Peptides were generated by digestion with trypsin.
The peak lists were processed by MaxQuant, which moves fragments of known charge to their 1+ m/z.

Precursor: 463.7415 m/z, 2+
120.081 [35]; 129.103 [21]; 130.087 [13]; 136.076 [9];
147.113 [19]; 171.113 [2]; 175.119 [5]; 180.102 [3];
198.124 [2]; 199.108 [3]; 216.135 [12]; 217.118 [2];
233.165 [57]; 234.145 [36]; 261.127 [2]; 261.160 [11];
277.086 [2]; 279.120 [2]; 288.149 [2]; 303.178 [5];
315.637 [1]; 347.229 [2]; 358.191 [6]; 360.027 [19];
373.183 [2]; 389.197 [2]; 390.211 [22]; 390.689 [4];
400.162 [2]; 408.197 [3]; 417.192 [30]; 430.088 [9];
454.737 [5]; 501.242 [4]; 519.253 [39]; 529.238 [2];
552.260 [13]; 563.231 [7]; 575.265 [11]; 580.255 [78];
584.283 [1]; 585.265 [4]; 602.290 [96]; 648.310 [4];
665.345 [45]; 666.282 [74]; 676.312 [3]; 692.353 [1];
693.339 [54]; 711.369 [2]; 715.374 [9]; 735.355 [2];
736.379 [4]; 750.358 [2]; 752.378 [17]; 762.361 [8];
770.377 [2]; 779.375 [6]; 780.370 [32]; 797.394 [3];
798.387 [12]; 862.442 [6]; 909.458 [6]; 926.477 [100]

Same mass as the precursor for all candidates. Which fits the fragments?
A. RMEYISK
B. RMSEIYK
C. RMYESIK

A: RMEYISK.

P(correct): 0.99
Identified fragments:
mz,ion
926.477,precursor
580.255,b4
693.339,b5
665.345,a5
234.145,y2
780.370,b6
417.192,b3
129.103,y1-H2O
147.113,y1
752.378,a6
130.087,y1-NH3
552.260,a4
216.135,y2-H2O
136.076,imm Y
762.361,b6-H2O
563.231,b4-NH3
454.737,precursor-H2O^2+
390.689,b6^2+
676.312,b5-NH3
400.162,b3-NH3
389.197,a3
347.229,y3
288.149,b2
217.118,y2-NH3
770.377,y6